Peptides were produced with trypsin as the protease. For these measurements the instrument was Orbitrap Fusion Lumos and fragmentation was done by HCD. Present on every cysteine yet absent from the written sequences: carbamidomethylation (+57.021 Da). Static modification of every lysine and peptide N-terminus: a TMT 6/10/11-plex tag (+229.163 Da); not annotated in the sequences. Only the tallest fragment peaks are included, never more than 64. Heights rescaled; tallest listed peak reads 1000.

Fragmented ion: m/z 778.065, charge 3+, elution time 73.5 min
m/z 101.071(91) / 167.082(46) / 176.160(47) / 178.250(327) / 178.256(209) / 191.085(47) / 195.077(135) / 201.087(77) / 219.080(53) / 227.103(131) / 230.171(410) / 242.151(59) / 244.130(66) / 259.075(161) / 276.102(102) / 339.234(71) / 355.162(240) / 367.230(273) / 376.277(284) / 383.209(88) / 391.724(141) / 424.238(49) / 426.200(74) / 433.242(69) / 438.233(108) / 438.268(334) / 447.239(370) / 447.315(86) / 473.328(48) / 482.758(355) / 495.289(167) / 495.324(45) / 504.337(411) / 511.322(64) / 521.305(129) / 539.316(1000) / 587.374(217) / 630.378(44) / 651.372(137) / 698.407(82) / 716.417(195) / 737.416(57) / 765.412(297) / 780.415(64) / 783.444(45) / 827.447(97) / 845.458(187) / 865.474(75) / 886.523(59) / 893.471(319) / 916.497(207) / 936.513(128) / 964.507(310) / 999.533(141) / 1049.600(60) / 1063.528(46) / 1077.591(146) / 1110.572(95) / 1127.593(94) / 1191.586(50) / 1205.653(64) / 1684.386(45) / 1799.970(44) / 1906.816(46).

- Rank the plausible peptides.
  HATPEQAIQM[Oxidation]AEEM[Oxidation]GAK, 99%

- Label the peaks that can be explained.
  imm. Q at 101.071; internal M[Oxidation]A-CO at 191.085; internal AE at 201.087; internal M[Oxidation]A at 219.080; internal PE at 227.103; cleaved tag at 230.171; internal IQ at 242.151; internal QM[Oxidation] at 276.102; a1 at 339.234; internal PEQ at 355.162; b1 at 367.230; y1 at 376.277; b5²⁺ at 383.209; internal PEQA at 426.200; b6-H2O²⁺ at 438.233; b2 at 438.268; b6²⁺ at 447.239; y2 at 447.315; b7²⁺ at 482.758; y3 at 504.337; a3 at 511.322; b3-H2O at 521.305; b3 at 539.316; y4-CH4SO at 587.374; y4 at 651.372; y5-CH4SO at 716.417; a5 at 737.416; b5 at 765.412; y5 at 780.415; y6-CH4SO at 845.458; a6 at 865.474; b6 at 893.471; y7-CH4SO at 916.497; a7 at 936.513; b7 at 964.507; a8 at 1049.600; y8-CH4SO at 1063.528; b8 at 1077.591; y9-CH4SO at 1191.586; b9 at 1205.653

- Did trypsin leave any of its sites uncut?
  None.

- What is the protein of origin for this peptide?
  Metallo-beta-lactamase domain-containing protein (Dhaf_0783, B8FWW1), residues 162 to 178.

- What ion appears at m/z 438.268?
  The peak at m/z 438.268 comes from b2, that is, the first 2 residues (HA), charge 1+.